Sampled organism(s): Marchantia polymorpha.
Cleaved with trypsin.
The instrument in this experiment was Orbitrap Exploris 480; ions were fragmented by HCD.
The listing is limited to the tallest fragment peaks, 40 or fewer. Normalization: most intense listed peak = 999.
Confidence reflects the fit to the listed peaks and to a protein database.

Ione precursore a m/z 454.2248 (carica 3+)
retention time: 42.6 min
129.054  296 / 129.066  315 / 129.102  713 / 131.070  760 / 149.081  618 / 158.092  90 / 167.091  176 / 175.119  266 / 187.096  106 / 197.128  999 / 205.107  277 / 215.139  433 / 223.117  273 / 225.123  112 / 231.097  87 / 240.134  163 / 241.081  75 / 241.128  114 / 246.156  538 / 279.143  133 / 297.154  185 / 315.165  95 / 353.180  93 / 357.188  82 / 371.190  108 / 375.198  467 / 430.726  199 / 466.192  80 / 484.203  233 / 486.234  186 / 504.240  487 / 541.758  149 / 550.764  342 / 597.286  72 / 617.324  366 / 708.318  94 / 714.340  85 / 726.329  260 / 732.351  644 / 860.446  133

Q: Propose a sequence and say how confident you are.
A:
- EIEEKDLEEAR [almost certain, 99%]

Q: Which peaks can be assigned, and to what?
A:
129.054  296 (unassigned) / 129.066  315 (unassigned) / 129.102  713 (unassigned) / 131.070  760 (unassigned) / 149.081  618 (unassigned) / 158.092  90 (y1-NH3+) / 167.091  176 (unassigned) / 175.119  266 (y1+) / 187.096  106 (unassigned) / 197.128  999 (unassigned) / 205.107  277 (unassigned) / 215.139  433 (a2+) / 223.117  273 (unassigned) / 225.123  112 (b2-H2O+) / 231.097  87 (unassigned) / 240.134  163 (unassigned) / 241.081  75 (unassigned) / 241.128  114 (unassigned) / 246.156  538 (y2+) / 279.143  133 (unassigned) / 297.154  185 (unassigned) / 315.165  95 (unassigned) / 353.180  93 (unassigned) / 357.188  82 (y3-H2O+) / 371.190  108 (unassigned) / 375.198  467 (y3+) / 430.726  199 (y7++) / 466.192  80 (unassigned) / 484.203  233 (unassigned) / 486.234  186 (y4-H2O+) / 504.240  487 (y4+) / 541.758  149 (unassigned) / 550.764  342 (y9-H2O++) / 597.286  72 (unassigned) / 617.324  366 (y5+) / 708.318  94 (unassigned) / 714.340  85 (y6-H2O+) / 726.329  260 (b6-H2O+) / 732.351  644 (y6+) / 860.446  133 (y7+)

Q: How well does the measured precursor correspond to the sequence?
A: The m/z should be 454.2245 in theory, so the error is +0.6 ppm.

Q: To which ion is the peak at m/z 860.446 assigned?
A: m/z 860.446 is labelled y7+, which refers to the last 7 residues (KDLEEAR), charge 1+.

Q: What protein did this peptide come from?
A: Eukaryotic translation initiation factor 3 subunit A (Mp_4g02610, A0AAF6B5K3), residues 623 to 633 (shared; other genes: 1).